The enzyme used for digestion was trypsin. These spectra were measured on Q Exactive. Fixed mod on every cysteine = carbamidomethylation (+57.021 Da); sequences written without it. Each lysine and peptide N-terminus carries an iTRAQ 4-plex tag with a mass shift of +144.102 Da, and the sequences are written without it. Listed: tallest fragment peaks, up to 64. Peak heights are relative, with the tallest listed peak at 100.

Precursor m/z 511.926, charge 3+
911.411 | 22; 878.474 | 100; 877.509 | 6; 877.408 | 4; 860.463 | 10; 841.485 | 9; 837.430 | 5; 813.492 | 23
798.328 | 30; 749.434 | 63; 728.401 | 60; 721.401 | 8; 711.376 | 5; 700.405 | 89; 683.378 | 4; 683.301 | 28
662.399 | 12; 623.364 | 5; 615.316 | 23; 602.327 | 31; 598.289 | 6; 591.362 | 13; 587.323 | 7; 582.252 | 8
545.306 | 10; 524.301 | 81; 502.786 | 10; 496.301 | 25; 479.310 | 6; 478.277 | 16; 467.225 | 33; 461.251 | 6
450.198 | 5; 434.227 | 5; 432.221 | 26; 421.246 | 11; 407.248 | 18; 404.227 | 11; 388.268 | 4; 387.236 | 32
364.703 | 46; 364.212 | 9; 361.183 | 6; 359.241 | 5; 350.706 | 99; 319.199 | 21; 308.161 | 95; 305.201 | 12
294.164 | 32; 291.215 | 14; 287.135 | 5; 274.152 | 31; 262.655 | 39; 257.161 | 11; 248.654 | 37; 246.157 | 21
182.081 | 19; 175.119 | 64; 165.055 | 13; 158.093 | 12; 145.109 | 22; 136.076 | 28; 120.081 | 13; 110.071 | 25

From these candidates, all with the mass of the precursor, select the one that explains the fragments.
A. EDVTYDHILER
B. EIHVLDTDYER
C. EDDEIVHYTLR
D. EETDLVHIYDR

It is B, EIHVLDTDYER. Tally of matched b and y ions: 2 for A, 9 for B, 2 for C and 2 for D.

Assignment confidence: confident, 99%
What each peak is: 175.12 = y1; 467.23 = y3; 582.25 = y4; 683.30 = y5; 798.33 = y6; 911.41 = y7; 274.15 = b1; 387.24 = b2; 623.36 = b4; 158.09 = y1-NH3; 287.14 = y2-NH3; 450.20 = y3-NH3; 246.16 = a1; 359.24 = a2; 496.30 = a3; 110.07 = H immonium; 136.08 = Y immonium; 145.11 = whole tag